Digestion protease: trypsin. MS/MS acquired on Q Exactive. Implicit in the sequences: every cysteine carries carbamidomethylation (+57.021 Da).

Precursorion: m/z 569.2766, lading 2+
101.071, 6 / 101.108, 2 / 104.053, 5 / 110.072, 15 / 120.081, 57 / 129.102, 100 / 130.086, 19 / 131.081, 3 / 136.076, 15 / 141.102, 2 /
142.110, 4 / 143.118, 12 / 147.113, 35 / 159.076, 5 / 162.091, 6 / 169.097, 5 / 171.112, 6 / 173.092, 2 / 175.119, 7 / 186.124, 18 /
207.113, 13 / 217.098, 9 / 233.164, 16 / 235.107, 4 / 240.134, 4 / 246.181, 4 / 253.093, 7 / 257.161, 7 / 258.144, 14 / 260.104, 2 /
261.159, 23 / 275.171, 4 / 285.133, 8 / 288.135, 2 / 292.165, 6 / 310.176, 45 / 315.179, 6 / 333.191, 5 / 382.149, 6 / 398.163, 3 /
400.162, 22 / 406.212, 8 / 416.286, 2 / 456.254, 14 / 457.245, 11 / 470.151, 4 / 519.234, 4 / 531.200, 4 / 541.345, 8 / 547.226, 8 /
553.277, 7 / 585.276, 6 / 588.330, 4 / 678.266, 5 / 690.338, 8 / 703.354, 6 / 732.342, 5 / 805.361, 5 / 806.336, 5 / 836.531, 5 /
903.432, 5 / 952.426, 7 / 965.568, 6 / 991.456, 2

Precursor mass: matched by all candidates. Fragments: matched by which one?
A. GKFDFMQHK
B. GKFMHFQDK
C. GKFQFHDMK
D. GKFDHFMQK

Pick D, GKFDHFMQK.

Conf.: 0.99
What each peak is:
129.102  y1-H2O
120.081  Imm-F
147.113  y1
400.162  internal-FDH
130.086  y1-NH3
186.124  b2
110.072  Imm-H
258.144  y2-NH3
547.226  internal-FDHF
690.338  y5
406.212  y3
257.161  y2-H2O
553.277  y4
952.426  y7
585.276  b5
315.179  b3-H2O
101.071  Imm-Q
333.191  b3
169.097  b2-NH3
805.361  y6
104.053  Imm-M
732.342  b6
531.200  internal-DHFM
275.171  y2
991.456  b8
101.108  Imm-K